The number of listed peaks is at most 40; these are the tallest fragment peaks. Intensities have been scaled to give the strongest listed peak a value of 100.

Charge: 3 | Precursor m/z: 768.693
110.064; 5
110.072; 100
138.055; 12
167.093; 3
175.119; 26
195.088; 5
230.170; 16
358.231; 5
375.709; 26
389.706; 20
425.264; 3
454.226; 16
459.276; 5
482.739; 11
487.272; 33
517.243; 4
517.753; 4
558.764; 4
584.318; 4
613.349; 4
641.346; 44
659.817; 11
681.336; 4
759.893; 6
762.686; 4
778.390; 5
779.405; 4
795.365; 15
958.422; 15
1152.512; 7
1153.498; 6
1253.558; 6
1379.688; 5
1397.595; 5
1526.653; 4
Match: (+229.16)-GAEPGHEGSTGHYNQYSQR - very high, 99%
Molecular formula: C94[13C]4H143N30[15N]O34; Bond coverage: 13 of 18; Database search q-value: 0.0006; Source protein: Fibronectin (FN1, A0ABI7ZUC0); Location: 2427-2445; Organism: Felis catus; Residues whose order the peaks leave open: G1-A2, G11-H12, Q15-Q18
What each peak is:
| m/z | ion |
|---|---|
| 110.07 | immonium H |
| 641.35 | b5 |
| 487.27 | b3 |
| 175.12 | y1 |
| 389.71 | b6 2+ |
| 230.17 | whole tag |
| 454.23 | b7 2+ |
| 958.42 | y7 |
| 795.37 | y6 |
| 482.74 | b8 2+ |
| 1152.51 | y9 |
| 1253.56 | y10 |
| 459.28 | a3 |
| 358.23 | b2 |
| 195.09 | int GH |
| 1397.60 | y12 |
| 778.39 | b6 |
| 1526.65 | y13 |
| 762.69 | precursor-H2O 3+ |
| 584.32 | b4 |
| 613.35 | a5 |
| 681.34 | y5 |
| 517.24 | b9-H2O 2+ |
| 167.09 | int GH-CO |

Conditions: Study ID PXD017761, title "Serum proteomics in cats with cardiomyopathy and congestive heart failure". Sampled organism(s): Felis catus. The study looks for serum protein biomarkers of feline primary cardiomyopathy with congestive heart failure. Serum from cats with cardiomyopathy and congestive heart failure, cats with asymptomatic cardiomyopathy and healthy cats was compared by TMT-based quantitative proteomics. Each run is a TMT sixplex pool of five samples plus a pooled internal standard. Experimental condition: material: serum. Proteins were subjected to digestion with trypsin. Instrument for these spectra: Q Exactive.